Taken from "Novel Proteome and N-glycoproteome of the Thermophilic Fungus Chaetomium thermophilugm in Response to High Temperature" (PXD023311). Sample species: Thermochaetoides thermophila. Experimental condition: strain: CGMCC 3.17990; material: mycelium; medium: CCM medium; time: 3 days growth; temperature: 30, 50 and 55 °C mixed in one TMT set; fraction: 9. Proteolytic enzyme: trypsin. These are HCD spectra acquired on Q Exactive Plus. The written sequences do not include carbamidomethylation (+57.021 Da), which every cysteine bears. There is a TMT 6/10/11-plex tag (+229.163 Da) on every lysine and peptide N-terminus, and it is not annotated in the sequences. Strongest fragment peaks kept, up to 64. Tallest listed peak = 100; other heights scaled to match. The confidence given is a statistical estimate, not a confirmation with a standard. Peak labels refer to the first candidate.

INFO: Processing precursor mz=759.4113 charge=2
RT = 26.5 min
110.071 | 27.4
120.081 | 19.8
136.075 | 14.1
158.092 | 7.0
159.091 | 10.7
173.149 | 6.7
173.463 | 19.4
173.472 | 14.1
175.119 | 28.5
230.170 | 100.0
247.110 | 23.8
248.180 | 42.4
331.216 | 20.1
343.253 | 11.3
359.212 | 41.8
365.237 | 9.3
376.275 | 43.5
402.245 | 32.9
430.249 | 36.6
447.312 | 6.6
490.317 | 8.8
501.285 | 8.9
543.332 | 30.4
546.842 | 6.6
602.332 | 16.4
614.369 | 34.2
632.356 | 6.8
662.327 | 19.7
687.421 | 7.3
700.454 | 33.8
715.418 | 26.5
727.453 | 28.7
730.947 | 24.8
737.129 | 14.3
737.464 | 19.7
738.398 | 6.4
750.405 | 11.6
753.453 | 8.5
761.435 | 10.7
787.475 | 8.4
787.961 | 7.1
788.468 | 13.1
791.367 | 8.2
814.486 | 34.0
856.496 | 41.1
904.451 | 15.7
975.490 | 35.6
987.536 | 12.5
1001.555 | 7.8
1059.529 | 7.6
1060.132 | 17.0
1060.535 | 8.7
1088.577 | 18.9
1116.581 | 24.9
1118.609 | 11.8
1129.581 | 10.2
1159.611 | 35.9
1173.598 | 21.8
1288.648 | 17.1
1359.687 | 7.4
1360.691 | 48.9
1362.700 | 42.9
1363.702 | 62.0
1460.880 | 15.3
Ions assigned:
y1 175.119
y4 402.245
y6 662.327
y7 791.367
y8 904.451
y9 975.490
y10 1088.577
y11 1159.611
b1 359.212
b2 430.249
b3 543.332
b4 614.369
b5 727.453
b6 856.496
b7 987.536
b8 1116.581
b9 1173.598
y1-NH3 158.092
a1 331.216
precursor-H2O 2+ 750.405
tag ion 230.170
First choice: EAIAIEMEGIGR (prob. 99%)
Mods: only the fixed ones; Elemental formula: C62[13C]4H113N16[15N]O21S; Theoretical neutral mass: 1516.8122 Da; Explained intensity: 44%; Backbone bonds with an ion: 10 of 11; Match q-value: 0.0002; Residues the ladder does not order: I10-G11